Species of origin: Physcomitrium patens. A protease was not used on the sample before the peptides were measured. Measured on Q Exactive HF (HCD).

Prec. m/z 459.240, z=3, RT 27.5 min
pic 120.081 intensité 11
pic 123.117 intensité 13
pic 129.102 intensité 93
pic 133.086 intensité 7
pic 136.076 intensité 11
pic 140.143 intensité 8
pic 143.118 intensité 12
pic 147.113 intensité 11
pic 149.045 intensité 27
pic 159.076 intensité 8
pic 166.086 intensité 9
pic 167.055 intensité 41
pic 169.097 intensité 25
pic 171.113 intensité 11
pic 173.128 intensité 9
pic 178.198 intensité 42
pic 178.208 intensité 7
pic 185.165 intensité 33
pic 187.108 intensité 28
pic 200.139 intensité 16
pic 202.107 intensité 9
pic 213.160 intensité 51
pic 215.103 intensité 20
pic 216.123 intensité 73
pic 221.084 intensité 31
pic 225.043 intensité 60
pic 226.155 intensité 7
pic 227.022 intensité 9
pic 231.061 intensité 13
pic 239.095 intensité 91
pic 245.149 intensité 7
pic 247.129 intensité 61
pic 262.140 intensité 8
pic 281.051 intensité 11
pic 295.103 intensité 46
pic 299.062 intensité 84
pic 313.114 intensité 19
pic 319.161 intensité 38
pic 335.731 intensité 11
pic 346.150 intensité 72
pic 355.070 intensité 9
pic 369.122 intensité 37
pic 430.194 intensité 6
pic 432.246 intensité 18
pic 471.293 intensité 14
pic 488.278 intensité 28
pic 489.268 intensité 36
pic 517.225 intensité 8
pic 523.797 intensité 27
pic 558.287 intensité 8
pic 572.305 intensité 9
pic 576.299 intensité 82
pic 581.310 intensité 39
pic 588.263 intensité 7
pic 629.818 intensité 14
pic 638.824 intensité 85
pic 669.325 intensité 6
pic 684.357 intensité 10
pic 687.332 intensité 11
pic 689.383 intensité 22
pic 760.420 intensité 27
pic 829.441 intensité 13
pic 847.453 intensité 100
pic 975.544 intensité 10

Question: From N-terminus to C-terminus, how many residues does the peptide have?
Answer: Length: 14 residues.

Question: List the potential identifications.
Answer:
1) VDDAKSALSGLGDK, 99%

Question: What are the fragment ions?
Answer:
  129.10 y1-18
  147.11 y1
  187.11 a2
  215.10 b2
  262.14 y2
  319.16 y3
  430.19 internal-DDAK
  432.25 y4
  488.28 y10^2
  489.27 y5
  523.80 y11^2
  558.29 y6-18
  572.31 y12-18^2
  576.30 y6
  581.31 y12^2
  629.82 y13-18^2
  638.82 y13^2
  669.33 b7-18
  687.33 b7
  689.38 y7
  760.42 y8
  829.44 y9-18
  847.45 y9
  975.54 y10

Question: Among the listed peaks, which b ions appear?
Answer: b2 and b7.

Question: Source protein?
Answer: Uncharacterized protein (LOC112272658, A0A2K1IX92), residues 217 to 230.